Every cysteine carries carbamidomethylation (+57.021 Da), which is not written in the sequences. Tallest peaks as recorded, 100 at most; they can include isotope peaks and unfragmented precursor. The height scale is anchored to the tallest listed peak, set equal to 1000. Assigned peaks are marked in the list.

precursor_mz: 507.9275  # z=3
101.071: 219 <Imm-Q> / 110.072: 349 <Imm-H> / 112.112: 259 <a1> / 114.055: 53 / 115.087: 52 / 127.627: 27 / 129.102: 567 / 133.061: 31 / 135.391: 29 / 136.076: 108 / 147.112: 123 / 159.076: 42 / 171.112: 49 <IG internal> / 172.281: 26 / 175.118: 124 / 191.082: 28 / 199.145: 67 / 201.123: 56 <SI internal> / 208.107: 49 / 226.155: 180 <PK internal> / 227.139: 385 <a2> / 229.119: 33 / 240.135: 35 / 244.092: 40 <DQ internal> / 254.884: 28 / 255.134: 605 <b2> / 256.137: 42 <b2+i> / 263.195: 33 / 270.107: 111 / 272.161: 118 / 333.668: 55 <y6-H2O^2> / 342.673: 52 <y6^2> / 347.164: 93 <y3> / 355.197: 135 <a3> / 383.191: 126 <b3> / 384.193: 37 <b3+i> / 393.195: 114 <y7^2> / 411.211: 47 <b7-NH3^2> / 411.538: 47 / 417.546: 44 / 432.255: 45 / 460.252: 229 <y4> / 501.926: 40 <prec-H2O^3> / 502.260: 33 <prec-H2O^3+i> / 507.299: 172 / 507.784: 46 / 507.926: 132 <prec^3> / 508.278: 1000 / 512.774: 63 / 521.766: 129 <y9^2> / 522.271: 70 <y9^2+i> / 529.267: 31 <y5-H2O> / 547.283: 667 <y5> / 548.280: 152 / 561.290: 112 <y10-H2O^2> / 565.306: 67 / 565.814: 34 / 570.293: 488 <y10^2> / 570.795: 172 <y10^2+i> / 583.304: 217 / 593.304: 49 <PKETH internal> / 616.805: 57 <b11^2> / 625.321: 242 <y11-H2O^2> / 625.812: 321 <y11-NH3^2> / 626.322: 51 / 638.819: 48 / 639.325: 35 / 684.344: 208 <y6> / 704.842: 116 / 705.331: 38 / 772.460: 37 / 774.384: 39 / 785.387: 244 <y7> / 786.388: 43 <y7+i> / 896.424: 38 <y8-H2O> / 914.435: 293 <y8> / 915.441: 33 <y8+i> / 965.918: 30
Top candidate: [Delta:H(2)C(2)]-IDQPKETHSIGRD (confidence 65%); something unlisted (confidence 35%)
Neutral mass: 1520.761 Da

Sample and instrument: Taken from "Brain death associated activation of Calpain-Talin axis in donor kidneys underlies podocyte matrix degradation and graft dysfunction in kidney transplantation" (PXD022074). The sample was sourced from Homo sapiens. Experimental condition: run type: fraction series; material: kidney cortex biopsy, pooled; fraction: gel slice 16. Protease for the digest: trypsin. MS instrument: Q Exactive HF.